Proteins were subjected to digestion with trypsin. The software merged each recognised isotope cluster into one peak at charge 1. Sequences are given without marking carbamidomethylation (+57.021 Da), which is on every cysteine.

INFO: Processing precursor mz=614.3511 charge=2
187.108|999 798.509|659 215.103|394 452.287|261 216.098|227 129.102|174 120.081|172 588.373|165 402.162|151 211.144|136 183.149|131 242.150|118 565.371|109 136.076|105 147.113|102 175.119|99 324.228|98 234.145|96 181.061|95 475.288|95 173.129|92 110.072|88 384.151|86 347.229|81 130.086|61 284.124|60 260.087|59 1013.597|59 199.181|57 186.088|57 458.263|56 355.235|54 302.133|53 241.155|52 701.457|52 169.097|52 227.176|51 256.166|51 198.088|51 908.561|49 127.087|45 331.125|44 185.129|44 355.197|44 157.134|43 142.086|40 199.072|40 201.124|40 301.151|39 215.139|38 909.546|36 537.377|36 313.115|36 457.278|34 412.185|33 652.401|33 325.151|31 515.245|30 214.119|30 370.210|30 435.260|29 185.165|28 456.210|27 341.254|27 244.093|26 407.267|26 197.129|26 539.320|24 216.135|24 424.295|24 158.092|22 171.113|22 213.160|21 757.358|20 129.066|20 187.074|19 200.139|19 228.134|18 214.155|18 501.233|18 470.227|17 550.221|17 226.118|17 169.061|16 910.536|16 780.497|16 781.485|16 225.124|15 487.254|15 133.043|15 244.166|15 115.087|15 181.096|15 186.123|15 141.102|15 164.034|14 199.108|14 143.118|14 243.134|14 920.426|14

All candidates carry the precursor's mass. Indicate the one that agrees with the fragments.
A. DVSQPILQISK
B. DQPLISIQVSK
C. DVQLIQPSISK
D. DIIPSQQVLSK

Choice A (DVSQPILQISK). The matched b and y ions number 10 for A, 3 for B, 5 for C and 3 for D.

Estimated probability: 99%
Peak labels: y1-H2O 129.102; y1-NH3 130.086; y1 147.113; int. IS-CO 173.129; int. PI-CO 183.149; a2 187.108; int. SQ-H2O 198.088; int. IL-CO 199.181; int. IS 201.124; int. PI 211.144; int. LQ-CO 214.155; b2 215.103; int. SQ 216.098; y2-H2O 216.135; int. QP 226.118; int. IL 227.176; y2 234.145; int. LQ 242.150; b3-H2O 284.124; b3 302.133; int. PIL 324.228; y3 347.229; int. ILQ 355.235; b4-H2O 412.185; int. QPIL 452.287; y4-H2O 457.278; y4-NH3 458.263; y4 475.288; int. PILQI 565.371; y5 588.373; int. PILQIS 652.401; y6 701.457; y7-H2O 780.497; y7-NH3 781.485; y7 798.509; y8-H2O 908.561; y8-NH3 909.546; y9 1013.597